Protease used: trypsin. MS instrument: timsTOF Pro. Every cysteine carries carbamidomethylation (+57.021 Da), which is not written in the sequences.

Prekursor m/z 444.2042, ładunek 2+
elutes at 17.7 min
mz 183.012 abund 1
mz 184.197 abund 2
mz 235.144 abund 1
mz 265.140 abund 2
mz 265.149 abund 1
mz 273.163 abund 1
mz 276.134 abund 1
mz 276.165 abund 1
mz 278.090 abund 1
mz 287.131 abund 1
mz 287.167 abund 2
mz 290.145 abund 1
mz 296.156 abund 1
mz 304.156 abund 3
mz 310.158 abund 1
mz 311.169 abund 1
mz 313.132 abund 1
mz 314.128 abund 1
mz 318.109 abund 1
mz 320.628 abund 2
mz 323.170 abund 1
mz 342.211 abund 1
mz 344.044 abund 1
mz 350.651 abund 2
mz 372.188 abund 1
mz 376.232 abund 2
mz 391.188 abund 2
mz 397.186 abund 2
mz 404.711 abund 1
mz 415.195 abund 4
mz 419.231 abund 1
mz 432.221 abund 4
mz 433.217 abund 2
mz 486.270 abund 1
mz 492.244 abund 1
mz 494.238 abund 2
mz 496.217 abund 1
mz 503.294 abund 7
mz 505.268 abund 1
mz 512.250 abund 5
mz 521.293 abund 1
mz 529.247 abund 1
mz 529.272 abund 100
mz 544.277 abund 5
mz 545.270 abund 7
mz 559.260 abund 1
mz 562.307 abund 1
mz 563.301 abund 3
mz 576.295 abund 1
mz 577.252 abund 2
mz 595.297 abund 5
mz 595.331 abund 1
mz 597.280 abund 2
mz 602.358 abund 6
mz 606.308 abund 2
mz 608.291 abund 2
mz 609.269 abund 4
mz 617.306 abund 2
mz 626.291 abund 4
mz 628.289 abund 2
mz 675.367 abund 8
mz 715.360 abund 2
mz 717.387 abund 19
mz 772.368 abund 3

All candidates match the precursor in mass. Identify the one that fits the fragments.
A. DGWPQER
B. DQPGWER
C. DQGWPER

A
b and y ions with a match: 6 for A, 2 for B and 2 for C.

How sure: 99%
Fragment assignments:
304.156  y2 +ER
432.221  y3 +Q
529.272  y4 +P
265.140  y4(2+)
715.360  y5 +W
772.368  y6 +G
287.131  y2-NH3
415.195  y3-NH3
512.250  y4-NH3